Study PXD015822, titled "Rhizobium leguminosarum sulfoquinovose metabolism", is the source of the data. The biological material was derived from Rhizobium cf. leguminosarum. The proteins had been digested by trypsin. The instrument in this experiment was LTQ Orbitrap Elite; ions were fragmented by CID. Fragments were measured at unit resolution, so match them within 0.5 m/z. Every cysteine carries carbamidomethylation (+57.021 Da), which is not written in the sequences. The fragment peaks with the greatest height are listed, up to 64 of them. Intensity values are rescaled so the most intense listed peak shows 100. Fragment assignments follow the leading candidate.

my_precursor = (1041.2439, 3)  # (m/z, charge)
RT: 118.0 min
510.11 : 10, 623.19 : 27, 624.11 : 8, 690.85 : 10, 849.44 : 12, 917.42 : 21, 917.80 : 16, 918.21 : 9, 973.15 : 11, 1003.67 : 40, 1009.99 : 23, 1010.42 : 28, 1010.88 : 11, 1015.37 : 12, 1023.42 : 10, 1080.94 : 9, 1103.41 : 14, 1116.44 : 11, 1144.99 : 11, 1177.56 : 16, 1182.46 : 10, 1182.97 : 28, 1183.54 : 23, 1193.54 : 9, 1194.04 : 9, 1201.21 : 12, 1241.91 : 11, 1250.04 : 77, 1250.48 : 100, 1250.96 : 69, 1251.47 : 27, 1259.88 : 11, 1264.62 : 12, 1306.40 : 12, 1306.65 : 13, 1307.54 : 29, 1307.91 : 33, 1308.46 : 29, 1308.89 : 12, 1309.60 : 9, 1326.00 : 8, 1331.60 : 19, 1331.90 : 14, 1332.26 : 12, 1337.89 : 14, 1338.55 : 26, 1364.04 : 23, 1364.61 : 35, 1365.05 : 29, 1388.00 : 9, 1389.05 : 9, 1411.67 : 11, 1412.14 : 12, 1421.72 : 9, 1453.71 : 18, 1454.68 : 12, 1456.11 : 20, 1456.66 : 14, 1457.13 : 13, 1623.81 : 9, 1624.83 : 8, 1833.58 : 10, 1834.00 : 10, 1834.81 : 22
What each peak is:
849.44 → y7
1177.56 → y11
1306.65 → y12
1453.71 → y13
1623.81 → y15
1834.00 → y17
917.42 → y17²⁺
1010.42 → y19²⁺
1116.44 → y21²⁺
1144.99 → y22²⁺
1307.91 → y25²⁺
1364.61 → y26²⁺
1456.11 → y28²⁺
1003.67 → y29³⁺
1103.41 → b11
973.15 → b19²⁺
1080.94 → b22²⁺
1193.54 → b24²⁺
1331.60 → b26²⁺
623.19 → y5 or b6
1250.04 → y24²⁺ or b25²⁺
1454.68 → y13+i
1624.83 → y15+i
ID: IPAIIDPNGPDGKPIGLFESGAILLYLAEK (prob. 0.99)
PTMs: none
Chemical formula: C146H233N33O42
Calculated monoisotopic mass: 3120.7111 Da
Precursor error: -0.4 ppm
Intensity explained: 38%
Neutral mass: 3120.710 Da